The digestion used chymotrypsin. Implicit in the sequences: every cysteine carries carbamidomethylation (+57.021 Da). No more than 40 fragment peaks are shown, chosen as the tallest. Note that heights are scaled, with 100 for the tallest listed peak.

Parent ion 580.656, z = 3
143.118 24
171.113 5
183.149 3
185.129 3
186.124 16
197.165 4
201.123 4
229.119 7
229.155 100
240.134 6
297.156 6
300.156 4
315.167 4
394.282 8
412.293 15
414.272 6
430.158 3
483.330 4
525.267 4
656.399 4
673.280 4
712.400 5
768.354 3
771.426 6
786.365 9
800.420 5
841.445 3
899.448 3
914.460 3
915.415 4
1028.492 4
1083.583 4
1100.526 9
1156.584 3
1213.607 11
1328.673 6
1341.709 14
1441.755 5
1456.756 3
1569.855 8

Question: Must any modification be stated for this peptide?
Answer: Nope.

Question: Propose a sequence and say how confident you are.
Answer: {"GIKLANDEKDLEGKPL": "very high, 99%"}

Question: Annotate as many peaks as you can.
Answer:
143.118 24 a2
171.113 5 b2
183.149 3 n/a
185.129 3 int. LA
186.124 16 int. GK
197.165 4 n/a
201.123 4 int. DL-CO
229.119 7 int. DL
229.155 100 y2
240.134 6 n/a
297.156 6 int. EGK-H2O
300.156 4 int. LEG
315.167 4 int. EGK
394.282 8 b4-H2O
412.293 15 b4
414.272 6 y4
430.158 3 int. ANDE
483.330 4 b5
525.267 4 n/a
656.399 4 y6
673.280 4 n/a
712.400 5 b7
768.354 3 n/a
771.426 6 y7
786.365 9 n/a
800.420 5 n/a
841.445 3 b8
899.448 3 n/a
914.460 3 n/a
915.415 4 n/a
1028.492 4 n/a
1083.583 4 n/a
1100.526 9 n/a
1156.584 3 n/a
1213.607 11 n/a
1328.673 6 y12
1341.709 14 n/a
1441.755 5 y13
1456.756 3 n/a
1569.855 8 y14

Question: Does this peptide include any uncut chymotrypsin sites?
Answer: The number of missed sites is 2: after L4 and L11.

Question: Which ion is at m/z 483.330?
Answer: Identity of m/z 483.330: b5 - the first 5 residues (GIKLA), charge 1+.

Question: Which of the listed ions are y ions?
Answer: y2, y4, y6, y7, y12, y13 and y14.

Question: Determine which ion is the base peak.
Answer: Peak at m/z 229.155, assigned y2: the last 2 residues (PL), charge 1+.